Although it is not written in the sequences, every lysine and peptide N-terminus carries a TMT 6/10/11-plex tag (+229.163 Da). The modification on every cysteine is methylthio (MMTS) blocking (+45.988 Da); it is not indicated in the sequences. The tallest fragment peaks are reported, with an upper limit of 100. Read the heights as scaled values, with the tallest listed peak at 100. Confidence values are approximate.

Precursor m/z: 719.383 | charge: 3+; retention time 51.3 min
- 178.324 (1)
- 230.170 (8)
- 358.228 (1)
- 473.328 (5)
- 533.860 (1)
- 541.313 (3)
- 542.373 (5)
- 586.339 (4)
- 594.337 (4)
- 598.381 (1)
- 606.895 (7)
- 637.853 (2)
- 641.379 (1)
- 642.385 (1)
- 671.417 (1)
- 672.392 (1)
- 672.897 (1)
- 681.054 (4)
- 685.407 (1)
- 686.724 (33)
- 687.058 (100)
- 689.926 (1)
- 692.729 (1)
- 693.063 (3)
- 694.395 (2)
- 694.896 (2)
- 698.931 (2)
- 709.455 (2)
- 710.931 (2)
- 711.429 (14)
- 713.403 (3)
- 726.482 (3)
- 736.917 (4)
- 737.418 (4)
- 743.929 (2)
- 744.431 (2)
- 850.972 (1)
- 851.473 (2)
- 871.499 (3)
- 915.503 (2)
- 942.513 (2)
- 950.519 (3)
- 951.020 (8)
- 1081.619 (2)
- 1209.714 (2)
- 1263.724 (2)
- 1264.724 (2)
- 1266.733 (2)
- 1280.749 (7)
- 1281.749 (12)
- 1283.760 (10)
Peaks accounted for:
- tag ion, 230.170
- b1, 358.228
- b3, 586.339
- b6++, 594.337
- b7++, 637.853
- y10-H3PO4++, 672.392
- y10-H3PO4++ iso1, 672.897
- p-H3PO4+++, 686.724
- b8++, 694.395
- b8++ iso1, 694.896
- y11-H3PO4++, 736.917
- y11-H3PO4++ iso1, 737.418
- b9++, 743.929
- b9++ iso1, 744.431
- y13-H3PO4++, 850.972
- b11++, 851.473
- y8-H3PO4, 871.499
Possible identities:
  QLDEKDSLVSQLS(+79.97)R: 75%
  QLDEKDSLVS(+79.97)QLSR: 25%
Species: Mus musculus

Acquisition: Material from Mus musculus was analysed. Conditions of this sample: strain: C57BL/6J; material: quadriceps muscle; extract: TiO2 phosphopeptide enrichment (acetyl-lysine flow-through); sex: female; mixed groups: young, aged, aged + Corylin, pooled reference. The protease used was trypsin. MS/MS acquired on Orbitrap Fusion Lumos.